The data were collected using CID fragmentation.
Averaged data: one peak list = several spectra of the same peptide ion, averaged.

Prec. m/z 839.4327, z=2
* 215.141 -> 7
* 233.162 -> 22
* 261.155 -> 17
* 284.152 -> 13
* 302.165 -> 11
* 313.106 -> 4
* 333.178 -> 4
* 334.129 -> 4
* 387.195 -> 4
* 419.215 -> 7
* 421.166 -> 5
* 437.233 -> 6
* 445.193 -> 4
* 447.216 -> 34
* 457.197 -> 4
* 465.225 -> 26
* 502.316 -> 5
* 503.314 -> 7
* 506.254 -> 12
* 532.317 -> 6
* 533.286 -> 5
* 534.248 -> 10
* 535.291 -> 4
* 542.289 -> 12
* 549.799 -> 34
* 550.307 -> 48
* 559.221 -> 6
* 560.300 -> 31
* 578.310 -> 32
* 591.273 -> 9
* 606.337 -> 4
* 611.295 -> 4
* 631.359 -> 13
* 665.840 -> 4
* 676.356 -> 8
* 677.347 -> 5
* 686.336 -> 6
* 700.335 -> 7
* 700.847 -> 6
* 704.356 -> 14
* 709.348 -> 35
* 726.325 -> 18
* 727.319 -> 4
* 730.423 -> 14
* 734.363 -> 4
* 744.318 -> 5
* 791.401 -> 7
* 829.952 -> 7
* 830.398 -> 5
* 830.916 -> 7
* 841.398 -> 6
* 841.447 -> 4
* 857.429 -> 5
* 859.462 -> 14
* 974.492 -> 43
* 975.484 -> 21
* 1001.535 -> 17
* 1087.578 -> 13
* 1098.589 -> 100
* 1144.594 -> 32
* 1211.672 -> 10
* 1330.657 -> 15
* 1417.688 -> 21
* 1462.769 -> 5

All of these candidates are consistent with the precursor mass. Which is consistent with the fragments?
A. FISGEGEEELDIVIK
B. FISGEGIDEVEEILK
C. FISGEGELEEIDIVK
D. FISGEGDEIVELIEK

(B)

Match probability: 0.99
Annotation: a2 = 233.162, b2 = 261.155, b4-H2O = 387.195, y4 = 502.316, a5 = 506.254, b5 = 534.248, y9-H2O++ = 535.291, b6 = 591.273, y5 = 631.359, y12++ = 665.840, a7 = 676.356, a7 iso1 = 677.347, b7-H2O = 686.336, y13-H2O++ = 700.335, y13-H2O++ iso1 = 700.847, b7 = 704.356, y13++ = 709.348, y6 = 730.423, precursor-NH3++ = 830.916, y7-H2O = 841.447, y7 = 859.462, y8 = 974.492, y8 iso1 = 975.484, y9 = 1087.578, y10 = 1144.594, y12 = 1330.657, y13 = 1417.688